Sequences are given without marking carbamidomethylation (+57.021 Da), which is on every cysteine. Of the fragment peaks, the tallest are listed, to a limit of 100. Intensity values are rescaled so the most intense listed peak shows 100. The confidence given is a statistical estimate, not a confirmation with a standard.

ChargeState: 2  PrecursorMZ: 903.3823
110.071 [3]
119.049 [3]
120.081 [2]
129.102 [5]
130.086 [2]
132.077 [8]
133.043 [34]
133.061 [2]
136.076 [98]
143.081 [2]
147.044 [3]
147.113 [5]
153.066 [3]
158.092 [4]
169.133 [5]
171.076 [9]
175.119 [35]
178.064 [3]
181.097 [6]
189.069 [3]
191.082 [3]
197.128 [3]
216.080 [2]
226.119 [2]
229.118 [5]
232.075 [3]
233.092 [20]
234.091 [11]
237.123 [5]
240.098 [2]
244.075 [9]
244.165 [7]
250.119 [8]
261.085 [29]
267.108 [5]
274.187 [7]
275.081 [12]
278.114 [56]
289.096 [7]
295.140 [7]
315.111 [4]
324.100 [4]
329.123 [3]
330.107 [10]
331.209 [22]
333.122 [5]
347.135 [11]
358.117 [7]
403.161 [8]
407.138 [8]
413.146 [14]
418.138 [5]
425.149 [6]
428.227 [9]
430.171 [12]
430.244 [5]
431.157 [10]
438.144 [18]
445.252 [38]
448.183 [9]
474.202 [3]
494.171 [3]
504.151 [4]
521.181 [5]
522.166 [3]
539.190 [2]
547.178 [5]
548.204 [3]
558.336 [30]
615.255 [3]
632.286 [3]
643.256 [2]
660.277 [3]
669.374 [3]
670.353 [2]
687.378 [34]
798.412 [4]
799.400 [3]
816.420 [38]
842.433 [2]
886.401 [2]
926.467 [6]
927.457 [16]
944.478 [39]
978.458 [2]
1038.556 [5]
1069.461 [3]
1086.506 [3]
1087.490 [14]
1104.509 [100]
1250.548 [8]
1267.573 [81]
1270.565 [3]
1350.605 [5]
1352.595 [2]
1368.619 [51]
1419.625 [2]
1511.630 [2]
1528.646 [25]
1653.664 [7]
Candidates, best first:
#1 YNCTYCQEEINGVR: confident
PTMs: only the fixed ones; Molecular formula: C74H112N22O27S2; Precursor error: -0.5 ppm; Bond coverage: 12 of 13; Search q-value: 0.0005; Precursor neutral mass: 1804.750 Da; Residues whose order the peaks leave open: Y1-N2
Fragment matches:
1104.509  y9
136.076  imm. Y
1267.573  y10
278.114  b2
1368.619  y11
944.478  y8
816.420  y7
445.252  y4
175.119  y1
687.378  y6
133.043  imm. C(cam)
558.336  y5
261.085  b2-NH3
1528.646  y12
331.209  y3
438.144  b3
927.457  y8-NH3
1087.490  y9-NH3
275.081  int. NC
428.227  y4-NH3
407.138  int. CTY-H2O
1250.548  y10-NH3
250.119  a2
289.096  int. CQ
274.187  y2
425.149  int. CTY
926.467  y8-H2O
418.138  int. CQE
521.181  b4-H2O
1350.605  y11-H2O
547.178  int. CQEE
324.100  int. YC
798.412  y7-H2O
158.092  y1-NH3
1086.506  y9-H2O
522.166  b4-NH3
669.374  y6-H2O
799.400  y7-NH3
1511.630  y12-NH3
670.353  y6-NH3
539.190  b4

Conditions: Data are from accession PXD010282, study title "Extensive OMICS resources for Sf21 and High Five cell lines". Organisms in this study: Spodoptera frugiperda and Trichoplusia ni. Experimental condition: strain: Sf21; material: cells; extract: tryptic peptides, high pH reversed-phase prefractionated; method: MaxQuant Andromeda peak list, HCD FTMS. The digesting enzyme was trypsin. Peaks come from MaxQuant's processed lists, in which most multiply charged fragments are given as 1+.